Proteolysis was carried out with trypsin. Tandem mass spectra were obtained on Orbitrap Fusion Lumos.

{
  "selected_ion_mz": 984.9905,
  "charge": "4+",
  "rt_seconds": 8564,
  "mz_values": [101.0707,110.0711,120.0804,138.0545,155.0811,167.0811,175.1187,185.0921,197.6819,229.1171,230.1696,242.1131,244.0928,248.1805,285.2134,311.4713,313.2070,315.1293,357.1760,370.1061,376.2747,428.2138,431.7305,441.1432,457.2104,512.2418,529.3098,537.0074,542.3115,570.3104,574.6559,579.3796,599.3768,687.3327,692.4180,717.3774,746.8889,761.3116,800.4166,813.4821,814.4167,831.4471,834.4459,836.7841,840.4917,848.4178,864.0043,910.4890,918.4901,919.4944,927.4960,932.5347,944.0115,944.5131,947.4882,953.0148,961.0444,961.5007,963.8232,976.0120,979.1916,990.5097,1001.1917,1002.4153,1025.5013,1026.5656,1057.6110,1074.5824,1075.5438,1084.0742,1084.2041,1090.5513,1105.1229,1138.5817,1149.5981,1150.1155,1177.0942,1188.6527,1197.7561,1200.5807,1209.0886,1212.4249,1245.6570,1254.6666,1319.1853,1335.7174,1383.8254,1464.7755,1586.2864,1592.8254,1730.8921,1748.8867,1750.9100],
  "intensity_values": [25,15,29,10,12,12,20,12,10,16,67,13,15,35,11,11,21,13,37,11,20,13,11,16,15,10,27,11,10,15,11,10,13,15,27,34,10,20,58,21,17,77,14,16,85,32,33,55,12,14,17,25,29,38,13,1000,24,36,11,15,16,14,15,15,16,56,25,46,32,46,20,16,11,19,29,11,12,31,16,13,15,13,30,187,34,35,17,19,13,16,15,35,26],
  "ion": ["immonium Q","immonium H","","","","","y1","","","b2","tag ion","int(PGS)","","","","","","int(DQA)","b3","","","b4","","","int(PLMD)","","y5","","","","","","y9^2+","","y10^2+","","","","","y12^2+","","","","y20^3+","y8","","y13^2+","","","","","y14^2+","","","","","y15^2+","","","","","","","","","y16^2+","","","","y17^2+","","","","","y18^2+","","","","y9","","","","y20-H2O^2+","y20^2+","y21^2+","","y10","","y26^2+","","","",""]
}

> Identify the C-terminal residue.
Arginine [R].

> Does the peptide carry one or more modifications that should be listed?
Yes; carbamidomethylation on C11 and a TMT 6/10/11-plex tag on K26.

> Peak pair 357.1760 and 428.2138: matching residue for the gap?
Subtraction gives 71.0378, which matches the residue mass of alanine (A) (71.0371).

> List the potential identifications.
LDQAPGSPSSC(cam)SLEPLMDMGHTLEWK(tmt)PLTPASVR (confidence 99%)

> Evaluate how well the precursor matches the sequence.
The mass error is -2.4 ppm, as the calculated m/z is 984.9928.

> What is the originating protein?
Endoglin (ENG, A0ABI8ALR9), residues 397 to 430.